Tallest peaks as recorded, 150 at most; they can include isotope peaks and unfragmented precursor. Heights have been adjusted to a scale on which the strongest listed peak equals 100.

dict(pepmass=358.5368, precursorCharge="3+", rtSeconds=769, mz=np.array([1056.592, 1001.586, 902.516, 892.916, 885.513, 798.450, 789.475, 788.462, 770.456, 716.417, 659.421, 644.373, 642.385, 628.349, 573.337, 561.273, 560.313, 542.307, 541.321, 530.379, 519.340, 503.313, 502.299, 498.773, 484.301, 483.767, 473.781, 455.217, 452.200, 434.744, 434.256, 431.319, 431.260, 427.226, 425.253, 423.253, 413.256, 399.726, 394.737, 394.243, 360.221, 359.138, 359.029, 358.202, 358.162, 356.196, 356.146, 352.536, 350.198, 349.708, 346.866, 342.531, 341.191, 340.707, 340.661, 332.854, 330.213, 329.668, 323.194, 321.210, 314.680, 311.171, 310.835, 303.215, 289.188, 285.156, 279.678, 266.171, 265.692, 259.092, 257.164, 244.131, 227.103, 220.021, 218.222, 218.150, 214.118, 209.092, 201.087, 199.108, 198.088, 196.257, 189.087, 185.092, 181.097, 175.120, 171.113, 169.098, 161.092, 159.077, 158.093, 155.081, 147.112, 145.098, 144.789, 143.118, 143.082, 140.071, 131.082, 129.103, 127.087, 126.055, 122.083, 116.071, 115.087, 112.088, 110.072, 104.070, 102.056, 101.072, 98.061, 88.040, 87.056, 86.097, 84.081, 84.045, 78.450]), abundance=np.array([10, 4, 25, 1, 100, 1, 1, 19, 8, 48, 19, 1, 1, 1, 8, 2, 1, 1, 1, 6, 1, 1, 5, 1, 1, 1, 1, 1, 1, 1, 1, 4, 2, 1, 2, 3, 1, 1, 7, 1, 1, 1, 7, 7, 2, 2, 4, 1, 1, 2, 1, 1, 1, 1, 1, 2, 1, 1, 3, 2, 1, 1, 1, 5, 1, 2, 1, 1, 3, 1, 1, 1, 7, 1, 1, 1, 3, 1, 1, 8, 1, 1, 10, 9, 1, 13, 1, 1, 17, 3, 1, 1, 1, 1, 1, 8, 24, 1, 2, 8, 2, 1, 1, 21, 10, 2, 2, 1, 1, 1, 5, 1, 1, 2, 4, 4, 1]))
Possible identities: {"STPEEVKKR": "confident, 99%"}
Modified residues: none
Chemical formula: C45H80N14O16
Theoretical neutral mass: 1072.5877 Da
Error: +0.8 ppm
Matched intensity: 47%
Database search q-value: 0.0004
Source protein: Cofilin-1 (CFL1, P23528)
Protein positions: 24-32
Taxon: Homo sapiens
Observed mass: 1072.589 Da
Residues the ladder does not order: S1-T2, V6-K7
Fragment annotation: y1 (175.120) | y2 (303.215) | y4 (530.379) | y4 2+ (265.692) | y5 (659.421) | y5 2+ (330.213) | y6 (788.462) | y6 2+ (394.737) | y7 (885.513) | b2 (189.087) | y1-NH3 (158.093) | y5-H2O 2+ (321.210) | y6-H2O (770.456) | y7-H2O 2+ (434.256) | y7-NH3 2+ (434.744) | a2 (161.092) | prec-H2O 3+ (352.536) | internal-TP-CO (171.113) | internal-TP-H2O (181.097) | internal-TP (199.108) | internal-PE-H2O (209.092) | internal-PE (227.103) | internal-EE (259.092) | internal-PEE (356.146) | internal-EEV (358.162) | internal-PEEV (455.217) | imm. E-H2O (84.045) | imm. K-NH3 (84.081) | imm. E (102.056) | imm. R-NH3 (112.088)

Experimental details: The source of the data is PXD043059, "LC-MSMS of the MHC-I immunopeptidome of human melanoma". The sample is from Homo sapiens. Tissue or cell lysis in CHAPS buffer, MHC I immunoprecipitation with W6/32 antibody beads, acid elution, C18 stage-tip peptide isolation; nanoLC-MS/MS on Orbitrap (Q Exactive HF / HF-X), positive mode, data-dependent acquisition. Conditions of this sample: extract: MHC class I immunoprecipitated peptides. Digestion: none; peptides measured without protease treatment.